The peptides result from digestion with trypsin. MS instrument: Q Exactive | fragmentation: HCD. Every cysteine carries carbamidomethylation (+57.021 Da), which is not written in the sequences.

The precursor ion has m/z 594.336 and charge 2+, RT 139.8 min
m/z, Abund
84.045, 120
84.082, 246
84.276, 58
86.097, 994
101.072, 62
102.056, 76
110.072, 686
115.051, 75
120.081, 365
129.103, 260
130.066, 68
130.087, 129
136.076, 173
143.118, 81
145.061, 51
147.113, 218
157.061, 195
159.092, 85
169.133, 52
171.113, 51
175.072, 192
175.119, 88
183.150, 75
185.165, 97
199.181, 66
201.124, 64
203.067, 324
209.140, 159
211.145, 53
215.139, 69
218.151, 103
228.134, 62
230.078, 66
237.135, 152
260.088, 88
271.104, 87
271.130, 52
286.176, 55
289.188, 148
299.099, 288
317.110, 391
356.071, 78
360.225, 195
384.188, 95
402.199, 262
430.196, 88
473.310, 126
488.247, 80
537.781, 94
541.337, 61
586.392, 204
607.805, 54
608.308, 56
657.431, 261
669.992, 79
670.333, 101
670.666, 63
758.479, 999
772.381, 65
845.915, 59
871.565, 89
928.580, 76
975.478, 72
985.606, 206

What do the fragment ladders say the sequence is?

With m/z 594.336 and charge 2+, the precursor has a neutral mass of 1186.657 Da.

y series | from C-terminus | start H2O + H+ (19.018):
y1 147.113: +128.095 = K
y2 218.151: +71.038 = A
y3 289.188: +71.037 = A
y4 360.225: +71.037 = A
y5 473.310: +113.085 = L/I
y6 586.392: +113.082 = L/I
y7 657.431: +71.039 = A
y8 758.479: +101.048 = T
y9 871.565: +113.086 = L/I
y10 928.580: +57.015 = G
y11 985.606: +57.026 = G
How far from the last y ion to MH+? 202.06 = a mass that would fit A + M, or D + S

The b series is read from the N-terminus and starts from a proton (1.007):
b2 203.067: +202.060 = a mass that would fit A + M, or D + S
b3 260.088: +57.021 = G
b4 317.110: +57.022 = G
b5 430.196: +113.086 = L/I

What the steps support is <gap 202.060>GGLTALLAAAK; they leave the rest open. L = Leu or Ile.

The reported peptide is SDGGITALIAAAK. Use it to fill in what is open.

202.060 = SD (calculated 202.059)
Whole peptide: calculated 1186.656 Da, measured 1186.657.

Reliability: very strong
Ion assignments: 147.113: y1; 218.151: y2; 289.188: y3; 360.225: y4; 473.310: y5; 586.392: y6; 657.431: y7; 758.479: y8; 871.565: y9; 928.580: y10; 985.606: y11; 203.067: b2; 260.088: b3; 317.110: b4; 430.196: b5; 129.103: y1-H2O; 130.087: y1-NH3; 201.124: y2-NH3; 299.099: b4-H2O; 175.072: a2; 402.199: a5; 115.051: internal GG; 143.118: internal GI-CO; 171.113: internal GI; 215.139: internal IT; 228.134: internal GGI; 230.078: internal DGG; 286.176: internal ITA; 84.082: imm K-NH3; 86.097: imm L/I